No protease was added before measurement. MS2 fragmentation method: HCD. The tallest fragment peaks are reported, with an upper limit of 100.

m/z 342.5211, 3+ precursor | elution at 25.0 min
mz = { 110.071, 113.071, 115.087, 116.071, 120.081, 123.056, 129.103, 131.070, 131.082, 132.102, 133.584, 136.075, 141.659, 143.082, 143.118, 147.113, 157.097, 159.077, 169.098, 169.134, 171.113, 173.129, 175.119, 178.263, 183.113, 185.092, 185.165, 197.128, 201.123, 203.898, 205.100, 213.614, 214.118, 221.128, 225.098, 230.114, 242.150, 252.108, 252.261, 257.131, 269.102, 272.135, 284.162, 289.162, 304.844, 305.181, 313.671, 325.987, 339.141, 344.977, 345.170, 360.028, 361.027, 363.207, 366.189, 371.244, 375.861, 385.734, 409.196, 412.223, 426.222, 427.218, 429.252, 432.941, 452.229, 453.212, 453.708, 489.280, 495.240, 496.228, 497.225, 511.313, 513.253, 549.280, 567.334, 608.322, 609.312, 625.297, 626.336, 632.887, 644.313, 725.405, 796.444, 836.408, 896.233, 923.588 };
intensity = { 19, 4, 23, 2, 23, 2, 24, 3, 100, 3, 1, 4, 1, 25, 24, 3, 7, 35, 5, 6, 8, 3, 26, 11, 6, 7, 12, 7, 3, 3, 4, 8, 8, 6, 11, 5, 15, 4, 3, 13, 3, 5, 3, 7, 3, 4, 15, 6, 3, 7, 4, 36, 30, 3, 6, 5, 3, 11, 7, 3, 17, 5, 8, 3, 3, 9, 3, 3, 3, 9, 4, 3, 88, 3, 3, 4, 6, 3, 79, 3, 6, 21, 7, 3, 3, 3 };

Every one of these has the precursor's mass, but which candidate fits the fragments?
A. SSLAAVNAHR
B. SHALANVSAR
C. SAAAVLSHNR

Candidate C, SAAAVLSHNR. b and y ions that find a matching peak: 2 for A, 3 for B and 13 for C.

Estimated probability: 0.99
Matched peaks: 175.12 = y1+ +R, 289.16 = y2+ +N, 426.22 = y3+ +H, 213.61 = y3++, 513.25 = y4+ +S, 257.13 = y4++, 626.34 = y5+ +L, 313.67 = y5++, 725.41 = y6+ +V, 363.21 = y6++, 796.44 = y7+ +A, 159.08 = b2+ +SA, 230.11 = b3+ +A, 272.14 = y2-NH3+, 409.20 = y3-NH3+, 205.10 = y3-NH3++, 495.24 = y4-H2O+, 496.23 = y4-NH3+, 608.32 = y5-H2O+, 609.31 = y5-NH3+, 131.08 = a2+, 115.09 = internal AA-CO, 143.08 = internal AA, 143.12 = internal AV-CO, 171.11 = internal AV, 173.13 = internal LS-CO, 183.11 = internal LS-H2O, 201.12 = internal LS, 214.12 = internal AAA, 225.10 = internal SH, 242.15 = internal AAV, 252.11 = internal HN, 339.14 = internal SHN, 452.23 = internal LSHN, 110.07 = Imm-H